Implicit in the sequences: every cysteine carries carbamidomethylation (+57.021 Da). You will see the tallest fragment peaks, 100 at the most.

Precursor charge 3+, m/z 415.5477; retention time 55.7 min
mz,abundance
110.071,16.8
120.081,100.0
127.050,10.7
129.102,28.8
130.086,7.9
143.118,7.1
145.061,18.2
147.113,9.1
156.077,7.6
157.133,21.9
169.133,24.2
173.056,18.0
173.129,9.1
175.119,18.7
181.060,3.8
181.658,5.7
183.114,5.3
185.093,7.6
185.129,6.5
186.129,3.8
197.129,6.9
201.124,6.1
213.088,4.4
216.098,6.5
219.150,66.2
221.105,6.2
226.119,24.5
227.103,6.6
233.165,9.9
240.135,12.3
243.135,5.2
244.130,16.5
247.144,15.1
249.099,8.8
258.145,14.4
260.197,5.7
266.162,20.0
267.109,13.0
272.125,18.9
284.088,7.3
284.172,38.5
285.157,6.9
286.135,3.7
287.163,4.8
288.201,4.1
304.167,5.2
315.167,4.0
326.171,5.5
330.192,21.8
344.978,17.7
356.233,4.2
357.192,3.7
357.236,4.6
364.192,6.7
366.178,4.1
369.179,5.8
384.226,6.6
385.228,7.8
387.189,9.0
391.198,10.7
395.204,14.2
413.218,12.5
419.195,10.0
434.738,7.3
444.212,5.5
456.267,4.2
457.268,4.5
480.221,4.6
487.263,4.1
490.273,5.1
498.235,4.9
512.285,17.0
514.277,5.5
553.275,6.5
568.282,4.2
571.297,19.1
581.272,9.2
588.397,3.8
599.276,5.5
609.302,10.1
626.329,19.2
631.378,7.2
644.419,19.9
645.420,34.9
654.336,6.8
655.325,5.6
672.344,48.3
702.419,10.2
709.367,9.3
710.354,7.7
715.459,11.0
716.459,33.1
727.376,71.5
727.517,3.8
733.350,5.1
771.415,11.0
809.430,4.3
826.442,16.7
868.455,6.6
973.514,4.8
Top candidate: N(deam)GVFVTNVEHK
Chance of being right: 98%
Other candidates: none
Modified residues: deamidation on N1; Formula: C55H85N15O18; Theoretical neutral mass: 1243.6197 Da; Error: +1.3 ppm; Explained intensity: 42%; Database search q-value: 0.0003; Species: Mycobacterium tuberculosis
Matched peaks: 110.07 [H immonium], 120.08 [F immonium], 129.10 [y(1)-H2O], 130.09 [y(1)-NH3], 145.06 [a(2)], 147.11 [y(1)], 173.06 [b(2)], 244.13 [a(3)], 266.16 [y(2)-H2O], 272.13 [b(3)], 284.17 [y(2)], 304.17 [internal GVF], 315.17 [internal VTN], 364.19 [y(6) 2+], 366.18 [internal VEH], 391.20 [a(4)], 395.20 [y(3)-H2O], 413.22 [y(3)], 419.20 [b(4)], 444.21 [internal TNVE], 480.22 [internal NVEH], 487.26 [y(8) 2+], 512.29 [y(4)], 609.30 [y(5)-NH3], 626.33 [y(5)], 709.37 [y(6)-H2O], 710.35 [y(6)-NH3], 727.38 [y(6)], 733.35 [b(7)], 809.43 [y(7)-NH3], 826.44 [y(7)], 973.51 [y(8)]

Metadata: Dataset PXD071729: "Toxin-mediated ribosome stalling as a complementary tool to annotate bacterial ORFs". Sample source (organism): Mycobacterium tuberculosis H37Rv. For digestion, trypsin was used. The instrument in this experiment was Orbitrap Eclipse.